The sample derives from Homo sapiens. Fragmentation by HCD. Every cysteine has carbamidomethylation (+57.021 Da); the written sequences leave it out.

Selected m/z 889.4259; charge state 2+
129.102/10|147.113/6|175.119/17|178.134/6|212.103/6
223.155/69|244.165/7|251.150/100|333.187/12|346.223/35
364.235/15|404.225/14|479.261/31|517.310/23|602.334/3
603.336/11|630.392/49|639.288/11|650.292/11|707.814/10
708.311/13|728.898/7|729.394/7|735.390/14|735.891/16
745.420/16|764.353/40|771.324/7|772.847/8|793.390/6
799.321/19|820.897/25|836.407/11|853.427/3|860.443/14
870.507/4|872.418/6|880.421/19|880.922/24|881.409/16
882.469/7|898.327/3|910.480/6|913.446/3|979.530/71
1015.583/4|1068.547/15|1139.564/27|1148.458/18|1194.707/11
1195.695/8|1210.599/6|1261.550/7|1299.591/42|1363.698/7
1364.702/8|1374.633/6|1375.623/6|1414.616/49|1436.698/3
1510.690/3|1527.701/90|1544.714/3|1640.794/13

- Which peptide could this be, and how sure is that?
  HLLDCCPHDILAGTR - secure, 99%

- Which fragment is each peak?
  y1 at 175.119; a2 at 223.155; b2 at 251.150; y3 at 333.187; b3-18 at 346.223; b3 at 364.235; y4 at 404.225; b4 at 479.261; y5 at 517.310; y6 at 630.392; b5 at 639.288; y12^2 at 707.814; y12^2 iso1 at 708.311; y7 at 745.420; y13^2 at 764.353; a6 at 771.324; b6 at 799.321; y14^2 at 820.897; prec-18^2 at 880.421; prec-18^2 iso1 at 880.922; y8 at 882.469; y9 at 979.530; y10 at 1139.564; b9 at 1148.458; b10 at 1261.550; y11 at 1299.591; b11 at 1374.633; y12 at 1414.616; y13-17 at 1510.690; y13 at 1527.701; y14 at 1640.794

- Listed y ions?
  y1, y3, y4, y5, y6, y7, y8, y9, y10, y11, y12, y13 and y14.